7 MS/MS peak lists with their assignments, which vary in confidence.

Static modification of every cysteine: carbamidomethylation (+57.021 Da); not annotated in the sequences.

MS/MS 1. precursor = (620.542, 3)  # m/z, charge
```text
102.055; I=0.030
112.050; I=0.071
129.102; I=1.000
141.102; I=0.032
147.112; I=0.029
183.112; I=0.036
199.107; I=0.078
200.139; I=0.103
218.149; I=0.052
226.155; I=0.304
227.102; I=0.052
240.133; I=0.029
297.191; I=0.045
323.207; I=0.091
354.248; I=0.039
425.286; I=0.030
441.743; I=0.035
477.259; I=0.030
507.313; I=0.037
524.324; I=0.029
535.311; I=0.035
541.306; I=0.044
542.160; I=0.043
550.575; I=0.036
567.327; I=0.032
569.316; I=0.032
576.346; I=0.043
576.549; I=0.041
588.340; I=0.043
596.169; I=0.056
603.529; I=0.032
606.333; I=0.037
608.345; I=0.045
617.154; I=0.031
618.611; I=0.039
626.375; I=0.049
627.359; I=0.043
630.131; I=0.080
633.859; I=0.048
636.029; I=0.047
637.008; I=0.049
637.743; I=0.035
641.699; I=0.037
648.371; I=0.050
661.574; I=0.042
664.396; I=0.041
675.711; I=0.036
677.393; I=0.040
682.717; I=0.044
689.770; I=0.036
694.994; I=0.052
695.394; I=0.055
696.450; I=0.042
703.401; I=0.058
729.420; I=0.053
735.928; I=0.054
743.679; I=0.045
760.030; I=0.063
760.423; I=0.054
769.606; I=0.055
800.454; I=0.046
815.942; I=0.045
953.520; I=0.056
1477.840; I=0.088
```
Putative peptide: none found

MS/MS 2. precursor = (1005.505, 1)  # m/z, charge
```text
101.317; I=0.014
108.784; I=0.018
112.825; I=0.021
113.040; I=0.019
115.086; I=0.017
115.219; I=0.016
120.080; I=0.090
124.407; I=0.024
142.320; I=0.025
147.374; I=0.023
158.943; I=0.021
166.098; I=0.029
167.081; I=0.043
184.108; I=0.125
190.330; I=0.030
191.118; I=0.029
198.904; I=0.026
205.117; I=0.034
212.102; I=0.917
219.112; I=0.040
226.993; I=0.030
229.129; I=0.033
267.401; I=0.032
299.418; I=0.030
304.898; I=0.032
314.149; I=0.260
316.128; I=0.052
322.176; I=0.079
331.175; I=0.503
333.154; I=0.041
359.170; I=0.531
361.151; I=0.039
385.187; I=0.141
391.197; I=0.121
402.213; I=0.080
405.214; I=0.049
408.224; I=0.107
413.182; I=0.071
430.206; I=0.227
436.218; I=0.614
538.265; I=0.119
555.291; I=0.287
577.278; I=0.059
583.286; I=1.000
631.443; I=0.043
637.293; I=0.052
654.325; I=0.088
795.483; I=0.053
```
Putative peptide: [Gln->pyro-Glu]-QLPNFAFSV [good, 85%]
Chemical formula: C49H68N10O13
Matched peaks: 120.080 Imm-F; 205.117 y2; 322.176 b3; 333.154 int(NFA); 359.170 int(PNF); 405.214 y4-H2O; 408.224 a4; 430.206 int(PNFA); 436.218 b4; 555.291 a5; 577.278 int(PNFAF); 583.286 b5; 637.293 b6-NH3; 654.325 b6

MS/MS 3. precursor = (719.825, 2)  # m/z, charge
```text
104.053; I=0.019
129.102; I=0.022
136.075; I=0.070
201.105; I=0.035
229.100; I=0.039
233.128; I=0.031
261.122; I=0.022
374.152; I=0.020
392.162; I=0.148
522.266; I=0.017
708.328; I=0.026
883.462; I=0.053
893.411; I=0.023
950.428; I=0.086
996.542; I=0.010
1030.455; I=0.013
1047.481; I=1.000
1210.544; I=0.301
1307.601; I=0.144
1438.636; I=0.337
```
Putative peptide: not identified

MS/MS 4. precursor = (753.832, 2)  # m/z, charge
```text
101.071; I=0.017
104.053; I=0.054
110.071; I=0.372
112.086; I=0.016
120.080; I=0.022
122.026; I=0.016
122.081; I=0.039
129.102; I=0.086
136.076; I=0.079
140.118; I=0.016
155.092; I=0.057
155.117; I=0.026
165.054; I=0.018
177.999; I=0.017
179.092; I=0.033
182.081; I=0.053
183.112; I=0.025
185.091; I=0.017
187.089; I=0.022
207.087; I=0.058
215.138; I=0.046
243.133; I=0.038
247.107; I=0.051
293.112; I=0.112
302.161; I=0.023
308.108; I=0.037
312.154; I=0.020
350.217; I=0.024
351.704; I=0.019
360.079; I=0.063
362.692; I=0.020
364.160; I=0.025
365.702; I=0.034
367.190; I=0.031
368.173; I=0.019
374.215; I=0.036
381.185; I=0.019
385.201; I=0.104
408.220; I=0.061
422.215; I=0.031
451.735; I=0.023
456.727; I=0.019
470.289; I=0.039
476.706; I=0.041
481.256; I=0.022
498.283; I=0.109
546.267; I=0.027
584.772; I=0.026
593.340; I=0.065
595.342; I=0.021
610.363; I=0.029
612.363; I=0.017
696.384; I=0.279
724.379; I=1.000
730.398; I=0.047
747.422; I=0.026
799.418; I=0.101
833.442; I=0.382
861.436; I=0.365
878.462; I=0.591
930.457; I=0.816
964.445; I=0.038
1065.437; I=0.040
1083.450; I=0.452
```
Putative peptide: unknown

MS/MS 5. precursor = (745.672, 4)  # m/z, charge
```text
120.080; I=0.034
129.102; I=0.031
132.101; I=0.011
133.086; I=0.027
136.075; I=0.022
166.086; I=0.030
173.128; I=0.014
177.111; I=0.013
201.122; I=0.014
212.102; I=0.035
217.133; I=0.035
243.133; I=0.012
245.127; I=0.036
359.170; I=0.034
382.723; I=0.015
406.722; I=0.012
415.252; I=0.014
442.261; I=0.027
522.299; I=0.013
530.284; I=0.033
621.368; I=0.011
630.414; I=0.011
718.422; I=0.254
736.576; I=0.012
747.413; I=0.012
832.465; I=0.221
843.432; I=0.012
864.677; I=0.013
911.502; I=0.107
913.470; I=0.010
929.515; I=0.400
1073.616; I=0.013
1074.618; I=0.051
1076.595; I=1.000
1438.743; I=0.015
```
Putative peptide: not identified

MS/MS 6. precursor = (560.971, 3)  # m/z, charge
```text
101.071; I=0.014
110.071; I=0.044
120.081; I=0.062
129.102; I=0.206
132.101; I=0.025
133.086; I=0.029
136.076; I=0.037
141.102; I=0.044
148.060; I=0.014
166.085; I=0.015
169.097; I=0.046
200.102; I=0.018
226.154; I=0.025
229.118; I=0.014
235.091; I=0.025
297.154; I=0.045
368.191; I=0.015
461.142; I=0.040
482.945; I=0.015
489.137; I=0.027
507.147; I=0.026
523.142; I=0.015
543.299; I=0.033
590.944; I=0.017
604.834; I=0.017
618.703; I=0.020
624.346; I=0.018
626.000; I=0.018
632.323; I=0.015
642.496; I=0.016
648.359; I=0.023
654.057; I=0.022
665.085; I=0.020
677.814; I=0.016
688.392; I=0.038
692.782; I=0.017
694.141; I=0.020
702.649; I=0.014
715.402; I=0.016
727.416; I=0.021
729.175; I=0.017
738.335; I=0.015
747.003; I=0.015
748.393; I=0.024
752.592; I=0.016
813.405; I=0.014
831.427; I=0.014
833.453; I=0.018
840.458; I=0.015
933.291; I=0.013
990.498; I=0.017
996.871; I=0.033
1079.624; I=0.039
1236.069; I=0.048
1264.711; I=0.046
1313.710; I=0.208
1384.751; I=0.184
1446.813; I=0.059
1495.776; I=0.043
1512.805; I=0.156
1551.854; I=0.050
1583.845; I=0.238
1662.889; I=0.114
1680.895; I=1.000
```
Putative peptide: no peptide assigned

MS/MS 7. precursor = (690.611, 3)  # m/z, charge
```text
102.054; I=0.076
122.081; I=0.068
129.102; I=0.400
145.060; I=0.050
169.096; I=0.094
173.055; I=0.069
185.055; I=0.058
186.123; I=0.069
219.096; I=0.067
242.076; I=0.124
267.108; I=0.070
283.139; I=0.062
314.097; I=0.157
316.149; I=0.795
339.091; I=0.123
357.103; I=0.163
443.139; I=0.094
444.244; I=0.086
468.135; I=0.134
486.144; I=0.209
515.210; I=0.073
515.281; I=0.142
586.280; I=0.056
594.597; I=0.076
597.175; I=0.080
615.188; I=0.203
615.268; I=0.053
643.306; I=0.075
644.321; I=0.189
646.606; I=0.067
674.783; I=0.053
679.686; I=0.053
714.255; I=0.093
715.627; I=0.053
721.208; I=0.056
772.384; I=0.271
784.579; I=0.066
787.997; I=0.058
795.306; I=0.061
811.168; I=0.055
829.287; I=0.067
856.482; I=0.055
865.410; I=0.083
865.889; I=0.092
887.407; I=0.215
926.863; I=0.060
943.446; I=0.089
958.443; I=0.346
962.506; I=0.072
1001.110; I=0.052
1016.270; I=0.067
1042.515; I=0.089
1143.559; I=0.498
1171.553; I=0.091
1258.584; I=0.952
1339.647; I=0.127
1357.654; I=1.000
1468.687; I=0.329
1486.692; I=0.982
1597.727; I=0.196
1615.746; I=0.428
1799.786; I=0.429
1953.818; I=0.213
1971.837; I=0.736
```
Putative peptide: no peptide assigned

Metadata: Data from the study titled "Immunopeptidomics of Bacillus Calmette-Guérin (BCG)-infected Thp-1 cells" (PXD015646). Take into account that no protease digestion was applied to these peptides. Spectra were acquired on Orbitrap Fusion Lumos.